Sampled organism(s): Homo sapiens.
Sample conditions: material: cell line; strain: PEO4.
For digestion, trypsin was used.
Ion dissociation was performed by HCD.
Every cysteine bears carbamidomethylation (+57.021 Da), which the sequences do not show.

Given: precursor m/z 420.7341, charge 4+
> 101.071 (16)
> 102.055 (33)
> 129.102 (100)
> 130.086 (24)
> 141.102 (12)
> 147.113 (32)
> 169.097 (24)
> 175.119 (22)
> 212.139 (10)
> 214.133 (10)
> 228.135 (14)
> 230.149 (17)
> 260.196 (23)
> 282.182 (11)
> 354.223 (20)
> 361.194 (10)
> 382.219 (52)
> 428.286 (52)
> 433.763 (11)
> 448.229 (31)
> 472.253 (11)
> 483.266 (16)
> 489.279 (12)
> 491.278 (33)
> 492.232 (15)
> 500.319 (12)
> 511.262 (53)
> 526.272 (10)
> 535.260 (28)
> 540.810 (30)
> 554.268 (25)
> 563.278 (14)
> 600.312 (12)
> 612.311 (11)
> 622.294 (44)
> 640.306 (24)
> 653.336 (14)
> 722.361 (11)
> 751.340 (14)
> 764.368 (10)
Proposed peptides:
1. TKGGQQVDRGPQPALK (prob. 99%)
PTMs: none
Chemical formula: C71H122N24O23
Monoisotopic mass: 1678.9115 Da
Error: -2.5 ppm
Protein: Protein phosphatase Slingshot homolog 3 (SSH3, Q8TE77)
Protein positions: 583-598
Neutral mass: 1678.907 Da
Stretches of unproven order: T1-K2, G3-Q5, R9-Q12, P13-A14
Interpreted peaks: immonium Q (101.071), y1-H2O (129.102), y1-NH3 (130.086), y1 (147.113), b2-H2O (212.139), b2 (230.149), y2 (260.196), PAL internal (282.182), y4 (428.286), y8^2 (433.763), b5 (472.253), y9^2 (491.278), y10^2 (540.810), b6 (600.312)